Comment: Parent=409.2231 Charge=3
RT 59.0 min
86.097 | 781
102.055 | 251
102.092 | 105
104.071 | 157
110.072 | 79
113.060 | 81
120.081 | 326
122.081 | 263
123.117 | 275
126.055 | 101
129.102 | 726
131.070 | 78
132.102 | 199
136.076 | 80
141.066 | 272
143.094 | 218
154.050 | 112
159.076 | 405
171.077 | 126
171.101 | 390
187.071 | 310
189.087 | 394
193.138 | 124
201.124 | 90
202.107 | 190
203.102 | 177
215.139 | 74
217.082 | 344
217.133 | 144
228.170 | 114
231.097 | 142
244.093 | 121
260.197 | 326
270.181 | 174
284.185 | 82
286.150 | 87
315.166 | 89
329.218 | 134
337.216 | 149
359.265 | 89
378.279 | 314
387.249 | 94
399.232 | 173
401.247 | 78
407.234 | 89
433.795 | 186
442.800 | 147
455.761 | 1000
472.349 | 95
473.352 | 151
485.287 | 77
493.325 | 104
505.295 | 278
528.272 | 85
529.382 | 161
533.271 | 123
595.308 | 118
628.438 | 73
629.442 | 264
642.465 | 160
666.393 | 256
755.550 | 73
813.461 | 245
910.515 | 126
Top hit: SEVPFSKRYL
How sure: very strong, 99%
Other candidates: none
Elemental formula: C57H88N14O16
Theoretical neutral mass: 1224.6503 Da
Share of listed intensity explained: 34%
Bonds covered: 5 of 9
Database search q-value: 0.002
Taxon: Homo sapiens
Measured neutral mass: 1224.647 Da
Order not fixed by the main ion series: S1-E2, S6-Y9
Peak identities:
immonium L/I 86.097
immonium E 102.055
immonium F 120.081
y1 132.102
immonium Y 136.076
a2 189.087
b2 217.082
y6^2 407.234
y7^2 455.761
y8^2 505.295
y5 666.393
y6 813.461
y7 910.515
Probable co-eluting peptide: GEGVIVKI, 2+, precursor 407.76. Ions: b2 187.071, b3 244.093, y2 260.197, y3 359.265, y4 472.349, y6 628.438

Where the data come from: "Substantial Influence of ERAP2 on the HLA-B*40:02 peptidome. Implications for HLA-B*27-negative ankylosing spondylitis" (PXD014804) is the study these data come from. The specimen is from Homo sapiens. Recorded for this sample: strain: HMy2.C1R transfected with HLA-B*40:02; material: B lymphoblastoid cells; extract: HLA class I-bound peptides (W6/32 immunoaffinity, acid elution). The experiment did not involve protease digestion of the sample. MS/MS on Q Exactive, fragmentation by HCD.